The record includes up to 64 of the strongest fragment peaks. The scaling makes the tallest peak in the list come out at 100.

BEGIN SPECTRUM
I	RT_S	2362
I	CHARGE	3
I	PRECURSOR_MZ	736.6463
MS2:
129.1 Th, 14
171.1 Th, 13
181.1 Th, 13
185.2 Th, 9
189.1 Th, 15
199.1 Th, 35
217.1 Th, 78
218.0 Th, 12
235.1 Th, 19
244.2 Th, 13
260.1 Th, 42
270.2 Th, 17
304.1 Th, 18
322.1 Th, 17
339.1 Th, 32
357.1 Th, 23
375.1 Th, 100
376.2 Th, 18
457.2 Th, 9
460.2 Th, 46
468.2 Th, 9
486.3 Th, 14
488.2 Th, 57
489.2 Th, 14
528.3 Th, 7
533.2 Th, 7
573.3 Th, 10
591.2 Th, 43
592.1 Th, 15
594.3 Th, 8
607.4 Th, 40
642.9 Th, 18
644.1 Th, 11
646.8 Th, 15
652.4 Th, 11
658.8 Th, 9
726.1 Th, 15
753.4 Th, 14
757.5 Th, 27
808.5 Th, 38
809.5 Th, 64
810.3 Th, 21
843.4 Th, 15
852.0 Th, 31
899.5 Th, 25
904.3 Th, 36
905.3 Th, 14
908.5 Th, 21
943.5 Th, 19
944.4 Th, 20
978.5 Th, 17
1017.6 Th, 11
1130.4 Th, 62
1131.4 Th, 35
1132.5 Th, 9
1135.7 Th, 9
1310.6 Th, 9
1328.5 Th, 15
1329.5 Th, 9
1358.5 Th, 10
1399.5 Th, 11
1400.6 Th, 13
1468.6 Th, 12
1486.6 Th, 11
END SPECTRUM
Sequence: MQDIPEETESRDGEPTASES - high
Mods: none; Molecular formula: C87H138N24O41S; Calculated mass: 2206.9172 Da; Mass error: -0.1 ppm; Backbone bonds with an ion: 9 of 19; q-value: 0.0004; Organism: Mus musculus; Stretches of unproven order: M1-Q2, P5-E7, E9-R11, D12-E14, P15-A17, E19-S20
Assignments: 375.1: b3; 217.1: y2-H2O; 809.5: b14²⁺; 488.2: b4; 460.2: a4; 591.2: y6; 260.1: b2; 852.0: y16-H2O²⁺; 899.5: b16-H2O²⁺; 357.1: b3-H2O; 908.5: b16²⁺ or y17-H2O²⁺; 944.4: b8; 235.1: y2; 376.2: b3 13C; 304.1: y3-H2O; 322.1: y3; 978.5: b18-H2O²⁺; 592.1: y6 13C; 843.4: b7; 489.2: b4 13C; 573.3: y6-H2O; 658.8: b11²⁺; 528.3: b9-H2O²⁺

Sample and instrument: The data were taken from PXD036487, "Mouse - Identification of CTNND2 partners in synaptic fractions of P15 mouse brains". The sample comes from Mus musculus. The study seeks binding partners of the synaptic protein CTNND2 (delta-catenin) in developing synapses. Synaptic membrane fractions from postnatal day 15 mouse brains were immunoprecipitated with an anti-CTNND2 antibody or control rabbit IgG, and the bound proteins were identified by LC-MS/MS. Recorded for this sample: strain: Swiss; material: brain synaptic membrane fraction; time: postnatal day 15. The protein sample was treated with trypsin for digestion. Measured on Orbitrap Fusion (HCD). Fragments were measured at unit resolution, so match them within 0.5 m/z.